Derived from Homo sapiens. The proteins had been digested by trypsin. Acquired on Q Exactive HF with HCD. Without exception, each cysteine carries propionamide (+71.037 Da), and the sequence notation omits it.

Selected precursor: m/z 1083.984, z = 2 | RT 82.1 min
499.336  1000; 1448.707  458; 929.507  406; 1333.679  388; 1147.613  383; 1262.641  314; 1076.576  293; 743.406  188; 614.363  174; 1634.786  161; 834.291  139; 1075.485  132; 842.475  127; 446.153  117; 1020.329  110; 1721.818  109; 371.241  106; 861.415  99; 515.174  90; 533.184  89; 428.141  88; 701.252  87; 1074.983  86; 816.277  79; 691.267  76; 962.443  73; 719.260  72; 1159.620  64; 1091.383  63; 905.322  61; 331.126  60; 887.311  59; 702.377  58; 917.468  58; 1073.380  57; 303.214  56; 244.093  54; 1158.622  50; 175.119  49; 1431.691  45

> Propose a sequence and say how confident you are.
AGDSDSWDADAFSVEDPVRK, probability 99%

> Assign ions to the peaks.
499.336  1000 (y4); 1448.707  458 (y13); 929.507  406 (y8); 1333.679  388 (y12); 1147.613  383 (y10); 1262.641  314 (y11); 1076.576  293 (y9); 743.406  188 (y6); 614.363  174 (y5); 1634.786  161 (y14); 834.291  139 (b8); 1075.485  132 (precursor-H2O 2+ isotope); 842.475  127 (y7); 446.153  117 (b5); 1020.329  110 (unknown); 1721.818  109 (y15); 371.241  106 (unknown); 861.415  99 (y15 2+); 515.174  90 (b6-H2O); 533.184  89 (b6); 428.141  88 (b5-H2O); 701.252  87 (b7-H2O); 1074.983  86 (precursor-H2O 2+); 816.277  79 (b8-H2O); 691.267  76 (a7); 962.443  73 (y17 2+); 719.260  72 (b7); 1159.620  64 (unknown); 1091.383  63 (b11); 905.322  61 (b9); 331.126  60 (b4); 887.311  59 (b9-H2O); 702.377  58 (unknown); 917.468  58 (unknown); 1073.380  57 (b11-H2O); 303.214  56 (y2); 244.093  54 (b3); 1158.622  50 (unknown); 175.119  49 (unknown); 1431.691  45 (y13-NH3)

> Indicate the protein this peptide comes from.
Eukaryotic translation initiation factor 3 subunit J (EIF3J, O75822), residues 8 to 27.